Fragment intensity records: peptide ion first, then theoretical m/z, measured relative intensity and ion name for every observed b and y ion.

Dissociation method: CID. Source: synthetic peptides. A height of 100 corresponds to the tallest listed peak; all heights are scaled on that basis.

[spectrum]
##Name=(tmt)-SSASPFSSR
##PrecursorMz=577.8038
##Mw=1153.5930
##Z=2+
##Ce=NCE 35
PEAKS
mz 175.119 intensity 10 "y1"
mz 262.151 intensity 4 "y2"
mz 297.156 intensity 3 "y5²⁺"
mz 317.202 intensity 16 "b1"
mz 349.183 intensity 4 "y3"
mz 376.190 intensity 6 "y7²⁺"
mz 404.234 intensity 17 "b2"
mz 419.706 intensity 2 "y8²⁺"
mz 475.271 intensity 22 "b3"
mz 496.251 intensity 2 "y4"
mz 562.303 intensity 100 "b4"
mz 593.304 intensity 20 "y5"
mz 659.356 intensity 2 "b5"
mz 680.336 intensity 17 "y6"
mz 751.373 intensity 17 "y7"
mz 806.425 intensity 49 "b6"
mz 838.405 intensity 33 "y8"
mz 893.457 intensity 27 "b7"
mz 980.489 intensity 22 "b8"

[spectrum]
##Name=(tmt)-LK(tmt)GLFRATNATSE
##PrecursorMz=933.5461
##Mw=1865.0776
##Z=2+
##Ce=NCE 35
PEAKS
mz 343.254 intensity 13 "b1"
mz 498.741 intensity 2 "y9²⁺"
mz 555.283 intensity 1 "y10²⁺"
mz 587.397 intensity 35 "b6²⁺"
mz 622.268 intensity 4 "y6"
mz 622.916 intensity 17 "b7²⁺"
mz 673.440 intensity 30 "b8²⁺"
mz 693.305 intensity 7 "y7"
mz 700.512 intensity 58 "b2"
mz 730.461 intensity 84 "b9²⁺"
mz 757.534 intensity 98 "b3"
mz 762.423 intensity 37 "y12²⁺"
mz 765.980 intensity 56 "b10²⁺"
mz 816.503 intensity 100 "b11²⁺"
mz 849.406 intensity 23 "y8"
mz 860.020 intensity 89 "b12²⁺"
mz 870.618 intensity 50 "b4"
mz 996.474 intensity 23 "y9"
mz 1017.686 intensity 23 "b5"
mz 1109.559 intensity 11 "y10"
mz 1166.580 intensity 63 "y11"
mz 1173.787 intensity 13 "b6"
mz 1244.824 intensity 7 "b7"
mz 1345.872 intensity 8 "b8"
mz 1459.915 intensity 5 "b9"
mz 1523.838 intensity 35 "y12"
mz 1530.952 intensity 4 "b10"
mz 1632.000 intensity 2 "b11"
mz 1719.032 intensity 1 "b12"

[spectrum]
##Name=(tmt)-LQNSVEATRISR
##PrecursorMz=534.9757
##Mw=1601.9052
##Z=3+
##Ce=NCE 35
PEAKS
mz 175.119 intensity 14 "y1"
mz 188.121 intensity 2 "y3²⁺"
mz 262.151 intensity 10 "y2"
mz 266.172 intensity 2 "y4²⁺"
mz 316.696 intensity 4 "y5²⁺"
mz 343.254 intensity 44 "b1"
mz 352.214 intensity 100 "y6²⁺"
mz 375.235 intensity 23 "y3"
mz 416.735 intensity 8 "y7²⁺"
mz 466.270 intensity 6 "y8²⁺"
mz 471.313 intensity 36 "b2"
mz 509.786 intensity 14 "y9²⁺"
mz 566.807 intensity 12 "y10²⁺"
mz 585.356 intensity 35 "b3"
mz 614.846 intensity 21 "b9²⁺"
mz 630.836 intensity 26 "y11²⁺"
mz 632.384 intensity 4 "y5"
mz 671.388 intensity 13 "b10²⁺"
mz 672.388 intensity 61 "b4"
mz 703.421 intensity 9 "y6"
mz 714.904 intensity 44 "b11²⁺"
mz 771.456 intensity 24 "b5"
mz 832.464 intensity 5 "y7"
mz 900.499 intensity 41 "b6"
mz 931.532 intensity 2 "y8"
mz 971.536 intensity 4 "b7"
mz 1072.584 intensity 2 "b8"

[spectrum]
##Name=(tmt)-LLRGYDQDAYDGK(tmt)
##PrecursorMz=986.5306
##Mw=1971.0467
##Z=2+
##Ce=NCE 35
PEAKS
mz 343.254 intensity 3 "b1"
mz 376.276 intensity 4 "y1"
mz 433.297 intensity 79 "y2"
mz 456.338 intensity 3 "b2"
mz 474.279 intensity 3 "b6²⁺"
mz 548.324 intensity 6 "y3"
mz 570.772 intensity 6 "y8²⁺"
mz 595.822 intensity 4 "b8²⁺"
mz 612.439 intensity 6 "b3"
mz 631.341 intensity 1 "b9²⁺"
mz 669.461 intensity 1 "b4"
mz 711.387 intensity 4 "y4"
mz 712.872 intensity 2 "b10²⁺"
mz 758.865 intensity 1 "y11²⁺"
mz 770.386 intensity 7 "b11²⁺"
mz 782.425 intensity 57 "y5"
mz 798.896 intensity 1 "b12²⁺"
mz 815.407 intensity 3 "y12²⁺"
mz 832.524 intensity 3 "b5"
mz 897.452 intensity 4 "y6"
mz 947.551 intensity 100 "b6"
mz 1025.510 intensity 34 "y7"
mz 1075.610 intensity 3 "b7"
mz 1140.537 intensity 2 "y8"
mz 1190.637 intensity 55 "b8"
mz 1261.674 intensity 3 "b9"
mz 1360.622 intensity 6 "y10"
mz 1424.737 intensity 3 "b10"
mz 1539.764 intensity 51 "b11"
mz 1596.786 intensity 2 "b12"

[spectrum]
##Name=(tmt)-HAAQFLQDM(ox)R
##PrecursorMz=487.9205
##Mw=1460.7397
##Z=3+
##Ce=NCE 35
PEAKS
mz 175.119 intensity 13 "y1"
mz 219.637 intensity 3 "b2²⁺"
mz 255.155 intensity 7 "b3²⁺"
mz 283.124 intensity 2 "y4²⁺"
mz 319.185 intensity 75 "b4²⁺"
mz 322.154 intensity 32 "y2"
mz 339.666 intensity 10 "y5²⁺"
mz 367.229 intensity 6 "b1"
mz 392.719 intensity 100 "b5²⁺"
mz 413.200 intensity 14 "y6²⁺"
mz 437.181 intensity 20 "y3"
mz 438.266 intensity 10 "b2"
mz 449.261 intensity 41 "b6²⁺"
mz 477.229 intensity 24 "y7²⁺"
mz 509.303 intensity 29 "b3"
mz 512.748 intensity 3 "y8²⁺"
mz 513.290 intensity 23 "b7²⁺"
mz 548.266 intensity 6 "y9²⁺"
mz 565.240 intensity 63 "y4"
mz 570.804 intensity 42 "b8²⁺"
mz 637.362 intensity 23 "b4"
mz 644.321 intensity 39 "b9²⁺"
mz 678.324 intensity 28 "y5"
mz 784.430 intensity 10 "b5"
mz 825.392 intensity 22 "y6"
mz 897.514 intensity 4 "b6"
mz 953.451 intensity 3 "y7"

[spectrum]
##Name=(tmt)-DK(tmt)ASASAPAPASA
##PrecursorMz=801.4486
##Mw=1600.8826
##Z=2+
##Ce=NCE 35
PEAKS
mz 248.124 intensity 3 "y3"
mz 345.197 intensity 29 "b1"
mz 416.214 intensity 2 "y5"
mz 509.800 intensity 9 "b6²⁺"
mz 513.267 intensity 25 "y6"
mz 545.319 intensity 28 "b7²⁺"
mz 584.304 intensity 11 "y7"
mz 593.845 intensity 14 "b8²⁺"
mz 629.364 intensity 100 "b9²⁺"
mz 671.336 intensity 4 "y8"
mz 677.890 intensity 13 "b10²⁺"
mz 702.455 intensity 4 "b2"
mz 713.409 intensity 65 "b11²⁺"
mz 742.373 intensity 11 "y9"
mz 756.925 intensity 66 "b12²⁺"
mz 773.492 intensity 9 "b3"
mz 829.405 intensity 2 "y10"
mz 860.524 intensity 6 "b4"
mz 931.561 intensity 11 "b5"
mz 1018.593 intensity 13 "b6"
mz 1089.630 intensity 63 "b7"
mz 1186.683 intensity 2 "b8"
mz 1257.720 intensity 53 "b9"
mz 1354.773 intensity 5 "b10"

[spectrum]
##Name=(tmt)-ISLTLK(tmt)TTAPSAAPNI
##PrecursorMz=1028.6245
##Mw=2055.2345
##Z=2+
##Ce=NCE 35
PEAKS
mz 343.198 intensity 10 "y3"
mz 414.235 intensity 2 "y4"
mz 430.286 intensity 2 "b2"
mz 543.370 intensity 2 "b3"
mz 644.418 intensity 5 "b4"
mz 650.377 intensity 2 "y11²⁺"
mz 658.931 intensity 9 "b8²⁺"
mz 669.357 intensity 16 "y7"
mz 694.450 intensity 20 "b9²⁺"
mz 740.394 intensity 13 "y8"
mz 742.976 intensity 14 "b10²⁺"
mz 757.502 intensity 4 "b5"
mz 786.492 intensity 8 "b11²⁺"
mz 813.985 intensity 9 "y14²⁺"
mz 822.011 intensity 38 "b12²⁺"
mz 841.441 intensity 17 "y9"
mz 857.529 intensity 100 "b13²⁺"
mz 906.056 intensity 12 "b14²⁺"
mz 942.489 intensity 6 "y10"
mz 963.077 intensity 65 "b15²⁺"
mz 1114.760 intensity 8 "b6"
mz 1215.808 intensity 4 "b7"
mz 1299.747 intensity 3 "y11"
mz 1316.855 intensity 8 "b8"
mz 1387.892 intensity 31 "b9"
mz 1412.831 intensity 2 "y12"
mz 1513.879 intensity 1 "y13"
mz 1571.977 intensity 1 "b11"
mz 1626.963 intensity 1 "y14"
mz 1643.014 intensity 4 "b12"
mz 1713.995 intensity 19 "y15"

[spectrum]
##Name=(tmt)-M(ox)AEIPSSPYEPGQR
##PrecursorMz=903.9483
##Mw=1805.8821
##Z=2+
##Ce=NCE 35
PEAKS
mz 377.206 intensity 4 "b1"
mz 448.243 intensity 2 "b2"
mz 457.252 intensity 51 "y4"
mz 577.285 intensity 21 "b3"
mz 586.294 intensity 2 "y5"
mz 690.369 intensity 30 "b4"
mz 846.410 intensity 15 "y7"
mz 933.442 intensity 6 "y8"
mz 961.486 intensity 5 "b7"
mz 1020.474 intensity 3 "y9"
mz 1117.527 intensity 100 "y10"
mz 1221.602 intensity 2 "b9"
mz 1230.611 intensity 22 "y11"
mz 1350.645 intensity 22 "b10"
mz 1359.654 intensity 6 "y12"
mz 1430.691 intensity 10 "y13"
mz 1632.778 intensity 2 "b13"

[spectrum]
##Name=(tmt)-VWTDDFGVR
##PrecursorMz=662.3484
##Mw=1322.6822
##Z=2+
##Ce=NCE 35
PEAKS
mz 329.239 intensity 11 "b1"
mz 478.277 intensity 100 "y4"
mz 515.318 intensity 4 "b2"
mz 593.304 intensity 30 "y5"
mz 616.366 intensity 3 "b3"
mz 708.331 intensity 1 "y6"
mz 731.393 intensity 31 "b4"
mz 809.379 intensity 4 "y7"
mz 846.419 intensity 81 "b5"
mz 993.488 intensity 3 "b6"
mz 995.458 intensity 16 "y8"
mz 1050.509 intensity 7 "b7"
mz 1149.578 intensity 5 "b8"

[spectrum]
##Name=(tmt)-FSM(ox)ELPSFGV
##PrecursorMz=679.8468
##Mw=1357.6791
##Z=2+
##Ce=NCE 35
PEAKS
mz 322.176 intensity 3 "y3"
mz 409.208 intensity 1 "y4"
mz 506.261 intensity 76 "y5"
mz 611.306 intensity 2 "b3"
mz 619.345 intensity 4 "y6"
mz 740.349 intensity 2 "b4"
mz 853.433 intensity 100 "b5"
mz 1037.517 intensity 7 "b7"
mz 1184.586 intensity 2 "b8"
mz 1241.607 intensity 1 "b9"

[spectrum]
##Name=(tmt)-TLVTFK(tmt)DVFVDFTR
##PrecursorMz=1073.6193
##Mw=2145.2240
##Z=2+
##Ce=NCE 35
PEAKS
mz 331.218 intensity 6 "b1"
mz 423.235 intensity 38 "y3"
mz 444.302 intensity 14 "b2"
mz 499.751 intensity 1 "y8²⁺"
mz 538.262 intensity 7 "y4"
mz 543.370 intensity 18 "b3"
mz 632.389 intensity 16 "b7²⁺"
mz 637.330 intensity 4 "y5"
mz 644.418 intensity 9 "b4"
mz 678.380 intensity 2 "y9²⁺"
mz 681.924 intensity 7 "b8²⁺"
mz 751.914 intensity 3 "y10²⁺"
mz 755.458 intensity 12 "b9²⁺"
mz 784.399 intensity 13 "y6"
mz 791.486 intensity 5 "b5"
mz 802.438 intensity 10 "y11²⁺"
mz 804.992 intensity 7 "b10²⁺"
mz 851.972 intensity 9 "y12²⁺"
mz 862.505 intensity 32 "b11²⁺"
mz 883.467 intensity 100 "y7"
mz 908.514 intensity 18 "y13²⁺"
mz 936.040 intensity 5 "b12²⁺"
mz 986.563 intensity 13 "b13²⁺"
mz 998.494 intensity 19 "y8"
mz 1148.744 intensity 13 "b6"
mz 1263.771 intensity 95 "b7"
mz 1355.752 intensity 12 "y9"
mz 1362.840 intensity 11 "b8"
mz 1502.820 intensity 10 "y10"
mz 1509.908 intensity 10 "b9"
mz 1603.868 intensity 27 "y11"
mz 1608.977 intensity 8 "b10"
mz 1702.937 intensity 10 "y12"
mz 1724.004 intensity 43 "b11"
mz 1816.021 intensity 7 "y13"
mz 1871.072 intensity 2 "b12"
mz 1972.120 intensity 6 "b13"

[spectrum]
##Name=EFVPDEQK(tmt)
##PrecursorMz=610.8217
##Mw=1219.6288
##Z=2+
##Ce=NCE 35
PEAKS
mz 277.118 intensity 9 "b2"
mz 376.276 intensity 13 "y1"
mz 423.232 intensity 100 "y5²⁺"
mz 473.239 intensity 14 "b4"
mz 504.334 intensity 6 "y2"
mz 633.377 intensity 3 "y3"
mz 717.309 intensity 2 "b6"
mz 748.404 intensity 2 "y4"
mz 845.368 intensity 47 "b7"
mz 944.525 intensity 1 "y6"